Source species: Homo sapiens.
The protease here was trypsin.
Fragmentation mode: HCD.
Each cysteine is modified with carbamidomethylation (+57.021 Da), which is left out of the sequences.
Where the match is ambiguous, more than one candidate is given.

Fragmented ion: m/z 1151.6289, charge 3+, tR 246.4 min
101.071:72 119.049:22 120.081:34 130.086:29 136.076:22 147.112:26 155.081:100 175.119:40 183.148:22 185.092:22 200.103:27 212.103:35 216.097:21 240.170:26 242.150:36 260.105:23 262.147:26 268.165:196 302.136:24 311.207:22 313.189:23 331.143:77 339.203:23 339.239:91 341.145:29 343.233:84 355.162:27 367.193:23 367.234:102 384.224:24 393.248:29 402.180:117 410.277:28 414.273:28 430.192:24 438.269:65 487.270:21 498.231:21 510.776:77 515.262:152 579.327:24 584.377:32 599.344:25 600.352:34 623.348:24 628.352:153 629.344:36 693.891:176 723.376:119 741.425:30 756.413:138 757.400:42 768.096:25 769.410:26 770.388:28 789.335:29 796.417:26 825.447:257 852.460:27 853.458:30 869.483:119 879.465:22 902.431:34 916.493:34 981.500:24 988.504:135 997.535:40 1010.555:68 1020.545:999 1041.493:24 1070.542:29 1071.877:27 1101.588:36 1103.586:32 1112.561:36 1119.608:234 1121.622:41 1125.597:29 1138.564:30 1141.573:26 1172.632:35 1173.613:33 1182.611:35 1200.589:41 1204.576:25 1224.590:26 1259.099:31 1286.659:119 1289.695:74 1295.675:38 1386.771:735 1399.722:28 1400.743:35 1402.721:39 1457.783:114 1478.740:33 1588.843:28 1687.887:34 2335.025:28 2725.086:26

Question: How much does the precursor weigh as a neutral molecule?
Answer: Applying (m/z − 1.00728) × 3 yields 3451.865 Da.

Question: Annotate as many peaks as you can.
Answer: 101.07 [imm(Q)], 120.08 [imm(F)], 155.08 [int. PG], 175.12 [y1], 185.09 [int. PS], 200.10 [int. QA], 242.15 [int. LQ], 260.11 [int. MQ], 262.15 [y2], 268.17 [int. PGL], 302.14 [int. TEA], 331.14 [b3], 339.20 [int. APGL], 355.16 [int. EAPG], 367.23 [int. PGLV], 402.18 [b4], 430.19 [int. QTEA], 487.27 [a5], 498.23 [b5-NH3], 510.78 [y10^2], 515.26 [b5], 579.33 [y5], 600.35 [a6], 628.35 [b6], 693.89 [y14^2], 723.38 [y7], 756.41 [b7], 852.46 [b8-NH3], 869.48 [b8], 997.54 [b9], 1020.55 [y10], 1101.59 [y11-H2O], 1119.61 [y11], 1125.60 [b10], 1182.61 [b11], 1386.77 [y14], 1457.78 [y15], 1687.89 [y17]

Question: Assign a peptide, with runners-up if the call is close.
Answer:
* AMQALLQIQQGLQTLQTEAPGLVPSLGSFGISR (very strong, 99%)